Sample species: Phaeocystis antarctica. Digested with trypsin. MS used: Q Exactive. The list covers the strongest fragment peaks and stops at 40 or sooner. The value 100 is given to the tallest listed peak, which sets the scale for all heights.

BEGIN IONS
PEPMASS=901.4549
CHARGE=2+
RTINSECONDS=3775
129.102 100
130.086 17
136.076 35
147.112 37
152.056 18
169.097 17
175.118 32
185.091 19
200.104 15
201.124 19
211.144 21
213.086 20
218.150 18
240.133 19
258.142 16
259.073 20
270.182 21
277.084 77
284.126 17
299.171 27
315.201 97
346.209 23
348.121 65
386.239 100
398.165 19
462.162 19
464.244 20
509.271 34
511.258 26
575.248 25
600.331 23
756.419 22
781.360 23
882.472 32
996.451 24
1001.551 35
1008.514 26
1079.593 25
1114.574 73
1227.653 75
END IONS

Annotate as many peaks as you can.
ion	m/z
y1	147.112
y2	218.150
y3	315.201
y4	386.239
y6	600.331
y8	756.419
y12	1114.574
y13	1227.653
b2	277.084
b3	348.121
b4	462.162
b5	575.248
y1-H2O	129.102
y1-NH3	130.086
y2-NH3	201.124
b2-CH4SO	213.086
b2-H2O	259.073
b4-CH4SO	398.165
internal AP	169.097
internal APA	240.133
internal ANL	299.171

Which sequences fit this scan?
M[Oxidation]EANLIDSGVGVVDAPAK
Estimated confidence: 99%

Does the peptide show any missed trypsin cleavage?
The peptide contains none.

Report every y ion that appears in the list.
y1, y2, y3, y4, y6, y8, y12 and y13.

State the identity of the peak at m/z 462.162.
Peak m/z 462.162 -> b4: the first 4 residues (MEAN), charge 1+.

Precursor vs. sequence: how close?
Theoretical m/z = 901.4537, thus error = +1.4 ppm.